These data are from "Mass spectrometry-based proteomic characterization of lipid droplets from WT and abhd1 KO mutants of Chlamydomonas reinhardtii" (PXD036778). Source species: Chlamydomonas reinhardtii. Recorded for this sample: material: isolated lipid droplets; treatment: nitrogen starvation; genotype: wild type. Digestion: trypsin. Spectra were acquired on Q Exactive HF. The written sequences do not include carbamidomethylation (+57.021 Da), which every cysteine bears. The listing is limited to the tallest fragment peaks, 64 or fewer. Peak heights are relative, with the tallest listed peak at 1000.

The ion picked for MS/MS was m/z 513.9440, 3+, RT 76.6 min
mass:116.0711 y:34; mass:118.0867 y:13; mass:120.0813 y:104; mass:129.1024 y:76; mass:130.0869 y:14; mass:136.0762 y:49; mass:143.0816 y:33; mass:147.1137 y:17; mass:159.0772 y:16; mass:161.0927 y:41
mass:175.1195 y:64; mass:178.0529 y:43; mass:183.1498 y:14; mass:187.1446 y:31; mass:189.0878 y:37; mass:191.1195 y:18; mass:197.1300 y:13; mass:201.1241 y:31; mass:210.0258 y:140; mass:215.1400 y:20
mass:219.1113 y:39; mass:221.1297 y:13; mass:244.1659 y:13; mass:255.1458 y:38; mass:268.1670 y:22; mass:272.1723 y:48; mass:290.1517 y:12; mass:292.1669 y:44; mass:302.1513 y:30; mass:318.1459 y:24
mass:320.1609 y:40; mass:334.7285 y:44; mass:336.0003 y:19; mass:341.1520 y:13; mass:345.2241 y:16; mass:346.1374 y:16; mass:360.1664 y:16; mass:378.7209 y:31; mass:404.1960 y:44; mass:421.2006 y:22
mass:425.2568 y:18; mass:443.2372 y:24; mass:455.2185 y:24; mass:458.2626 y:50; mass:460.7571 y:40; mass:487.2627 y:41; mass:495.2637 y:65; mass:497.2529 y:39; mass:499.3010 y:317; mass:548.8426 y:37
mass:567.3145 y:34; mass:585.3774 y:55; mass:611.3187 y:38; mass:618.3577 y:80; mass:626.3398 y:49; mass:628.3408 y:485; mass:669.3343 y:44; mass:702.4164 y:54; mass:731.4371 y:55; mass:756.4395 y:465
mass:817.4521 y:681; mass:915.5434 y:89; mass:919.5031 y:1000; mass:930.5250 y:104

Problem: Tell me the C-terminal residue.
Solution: The residue is arginine (R).

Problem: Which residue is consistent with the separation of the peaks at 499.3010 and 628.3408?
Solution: The observed gap, 129.0398, agrees with the residue mass of glutamate (E), 129.0426.

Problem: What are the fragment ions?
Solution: 175.12 -> y_1; 272.17 -> y_2; 499.30 -> y_5; 628.34 -> y_6; 756.44 -> y_7; 378.72 -> y_7^2; 919.50 -> y_8; 189.09 -> b_2; 255.15 -> y_2-NH3; 425.26 -> y_4-NH3; 611.32 -> y_6-NH3; 318.15 -> b_3-H2O; 161.09 -> a_2; 187.14 -> internal TI-CO; 191.12 -> internal FA-CO; 197.13 -> internal TI-H2O; 215.14 -> internal TI; 219.11 -> internal FA; 268.17 -> internal GLP; 292.17 -> internal YK; 302.15 -> internal TFA-H2O; 320.16 -> internal TFA; 120.08 -> F immonium; 136.08 -> Y immonium

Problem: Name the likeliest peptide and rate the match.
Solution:
- STFATIYKEGGLPR [99%]

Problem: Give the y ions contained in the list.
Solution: y1, y2, y5, y6, y7 and y8.